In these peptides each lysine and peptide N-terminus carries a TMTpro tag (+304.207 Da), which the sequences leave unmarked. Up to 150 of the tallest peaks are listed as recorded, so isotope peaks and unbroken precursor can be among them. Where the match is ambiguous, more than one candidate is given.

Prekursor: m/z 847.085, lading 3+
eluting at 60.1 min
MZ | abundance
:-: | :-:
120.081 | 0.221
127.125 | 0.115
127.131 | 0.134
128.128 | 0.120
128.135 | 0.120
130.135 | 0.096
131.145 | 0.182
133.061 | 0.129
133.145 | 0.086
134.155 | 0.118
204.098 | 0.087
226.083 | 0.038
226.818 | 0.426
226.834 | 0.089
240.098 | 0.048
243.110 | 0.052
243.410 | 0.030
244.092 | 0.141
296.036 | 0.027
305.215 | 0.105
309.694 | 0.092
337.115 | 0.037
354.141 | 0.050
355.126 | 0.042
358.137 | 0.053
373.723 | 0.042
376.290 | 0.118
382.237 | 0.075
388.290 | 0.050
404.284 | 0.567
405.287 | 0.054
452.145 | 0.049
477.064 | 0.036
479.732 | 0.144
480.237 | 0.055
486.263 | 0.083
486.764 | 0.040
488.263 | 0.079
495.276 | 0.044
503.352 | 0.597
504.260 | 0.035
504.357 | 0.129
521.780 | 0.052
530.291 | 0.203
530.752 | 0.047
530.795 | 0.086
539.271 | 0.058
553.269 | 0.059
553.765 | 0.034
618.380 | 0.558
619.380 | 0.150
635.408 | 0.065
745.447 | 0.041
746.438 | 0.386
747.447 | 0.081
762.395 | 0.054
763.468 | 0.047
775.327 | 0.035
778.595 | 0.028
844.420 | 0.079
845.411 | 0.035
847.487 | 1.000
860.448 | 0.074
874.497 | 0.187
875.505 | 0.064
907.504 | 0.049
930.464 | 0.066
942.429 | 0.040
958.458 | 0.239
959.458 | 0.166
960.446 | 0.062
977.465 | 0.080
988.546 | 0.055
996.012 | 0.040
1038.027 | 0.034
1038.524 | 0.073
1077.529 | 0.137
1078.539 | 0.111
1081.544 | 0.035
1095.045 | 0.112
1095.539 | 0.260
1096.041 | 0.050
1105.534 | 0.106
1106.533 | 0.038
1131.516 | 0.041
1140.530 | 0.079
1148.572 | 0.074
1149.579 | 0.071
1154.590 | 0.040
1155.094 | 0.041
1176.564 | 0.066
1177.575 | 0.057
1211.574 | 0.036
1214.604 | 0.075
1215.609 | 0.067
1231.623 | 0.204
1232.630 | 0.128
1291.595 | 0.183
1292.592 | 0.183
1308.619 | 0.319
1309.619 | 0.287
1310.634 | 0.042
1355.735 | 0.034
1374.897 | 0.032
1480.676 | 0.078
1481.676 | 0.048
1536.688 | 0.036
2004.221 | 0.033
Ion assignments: 204.098 = y2, 977.465 = y9, 1140.530 = y10, 1211.574 = y11, 1308.619 = y12, 1480.676 = y14, 404.284 = b1, 503.352 = b2, 618.380 = b3, 746.438 = b4, 874.497 = b5, 988.546 = b6, 1231.623 = b9, 1038.027 = b17²⁺, 1095.045 = b18²⁺, 960.446 = y9-NH3, 1291.595 = y12-NH3, 1214.604 = b9-NH3, 376.290 = a1, 243.110 = internal QN, 244.092 = internal DQ, 358.137 = internal NAGD, 488.263 = internal PAYR, 120.081 = imm F, 305.215 = whole tag, 127.125 = reporter ion, 127.131 = reporter ion, 128.128 = reporter ion, 128.135 = reporter ion, 130.135 = reporter ion, 131.145 = reporter ion, 133.145 = reporter ion, 134.155 = reporter ion, 405.287 = b1 iso1, 504.357 = b2 iso1, 619.380 = b3 iso1, 747.447 = b4 iso1, 875.505 = b5 iso1, 1038.524 = b17²⁺ iso1, 1095.539 = b18²⁺ iso1, 1096.041 = b18²⁺ iso2, 1215.609 = b9-NH3 iso1, 1232.630 = b9 iso1, 1292.592 = y12-NH3 iso1, 1309.619 = y12 iso1, 1310.634 = y12 iso2, 1481.676 = y14 iso1
Sequences that fit:
#1 VVDQQNAGDPAYRPMAGNFAN | 0.99
Modifications: only the fixed ones | Molecular formula: C103[13C]7H168N30[15N]2O35S | Explained intensity: 58% | Neutral mass: 2538.233 Da | Specificity: one end was not made by the enzyme | Residues the ladder does not order: G8-D9, R13-G17, A20-N21

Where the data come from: The digesting enzyme was trypsin. Acquisition was done on Orbitrap Fusion Lumos.